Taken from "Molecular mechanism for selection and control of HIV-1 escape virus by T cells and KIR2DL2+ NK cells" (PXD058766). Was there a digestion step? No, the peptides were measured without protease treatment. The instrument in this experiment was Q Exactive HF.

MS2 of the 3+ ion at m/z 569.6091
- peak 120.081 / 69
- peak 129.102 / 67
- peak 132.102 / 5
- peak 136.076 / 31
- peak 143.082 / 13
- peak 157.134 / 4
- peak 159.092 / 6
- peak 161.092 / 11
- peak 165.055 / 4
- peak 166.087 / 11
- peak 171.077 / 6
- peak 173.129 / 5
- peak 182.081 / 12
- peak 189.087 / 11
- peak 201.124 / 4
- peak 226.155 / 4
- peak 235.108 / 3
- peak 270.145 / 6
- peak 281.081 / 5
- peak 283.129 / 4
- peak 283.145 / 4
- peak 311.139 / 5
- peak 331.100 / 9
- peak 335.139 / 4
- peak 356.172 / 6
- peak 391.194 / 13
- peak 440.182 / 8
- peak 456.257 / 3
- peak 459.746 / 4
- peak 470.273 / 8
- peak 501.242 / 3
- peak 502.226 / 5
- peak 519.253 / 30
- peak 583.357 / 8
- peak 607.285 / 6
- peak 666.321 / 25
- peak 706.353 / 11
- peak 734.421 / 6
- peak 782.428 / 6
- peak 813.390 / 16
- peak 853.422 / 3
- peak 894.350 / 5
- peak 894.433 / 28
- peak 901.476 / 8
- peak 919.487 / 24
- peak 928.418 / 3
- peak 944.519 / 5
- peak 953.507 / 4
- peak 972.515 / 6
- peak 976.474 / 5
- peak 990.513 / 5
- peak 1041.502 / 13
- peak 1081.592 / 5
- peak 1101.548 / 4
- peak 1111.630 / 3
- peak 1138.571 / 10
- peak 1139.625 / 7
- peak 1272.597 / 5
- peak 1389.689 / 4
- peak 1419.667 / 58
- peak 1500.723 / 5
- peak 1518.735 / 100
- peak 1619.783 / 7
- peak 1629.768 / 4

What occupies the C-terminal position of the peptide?
Glutamate [E].

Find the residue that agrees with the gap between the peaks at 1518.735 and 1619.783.
The step is 101.048; threonine (T) has residue mass 101.048 and matches it.

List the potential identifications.
1. STVFRSTDFFQSRE - very strong, 99%

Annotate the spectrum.
391.194	y3
519.253	y4
666.321	y5
813.390	y6
928.418	y7
1272.597	y10
1419.667	y11
1518.735	y12
1619.783	y13
189.087	b2
894.433	b8
1041.502	b9
501.242	y4-H2O
502.226	y4-NH3
1500.723	y12-H2O
171.077	b2-H2O
270.145	b3-H2O
161.092	a2
173.129	internal TV-CO
201.124	internal TV
120.081	imm(F)